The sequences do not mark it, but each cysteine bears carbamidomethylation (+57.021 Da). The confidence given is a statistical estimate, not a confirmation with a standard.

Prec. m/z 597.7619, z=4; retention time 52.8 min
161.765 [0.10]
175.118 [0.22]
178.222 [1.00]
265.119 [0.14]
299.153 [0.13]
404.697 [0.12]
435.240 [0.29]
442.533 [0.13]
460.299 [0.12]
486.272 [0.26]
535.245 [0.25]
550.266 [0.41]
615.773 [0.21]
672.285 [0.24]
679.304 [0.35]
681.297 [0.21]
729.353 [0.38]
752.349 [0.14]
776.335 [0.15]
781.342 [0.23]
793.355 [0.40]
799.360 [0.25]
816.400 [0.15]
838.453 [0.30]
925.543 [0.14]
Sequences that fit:
1. EYK[GG]EAIHDM[Oxidation]NFSNEDM[Oxidation]IR, probability 0.90
PTMs: a diglycine remnant of ubiquitin on K3, oxidation on M9 and oxidation on M16; Theoretical neutral mass: 2387.0158 Da; Precursor mass error: +1.1 ppm; Species: Homo sapiens; Neutral mass: 2387.018 Da
Fragment assignments:
  175.118 y(1)+
  435.240 y(3)+
  550.266 y(4)+
  679.304 y(5)+
  793.355 y(6)+
  535.245 b(3)+
  681.297 b(10)++
  729.353 y(6)-CH4SO+
  776.335 y(6)-NH3+
  672.285 b(10)-H2O++
  265.119 a(2)+

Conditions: Species sampled: Homo sapiens. Sample conditions: strain: HEK293T; material: cells; genotype: mysterin RING finger and ATPase mutant (H4014N/K2426A/K2775A) overexpression; extract: K-ε-GG ubiquitin remnant peptide enrichment. Digest: trypsin. Instrument: Orbitrap Fusion Lumos (fragmentation by HCD).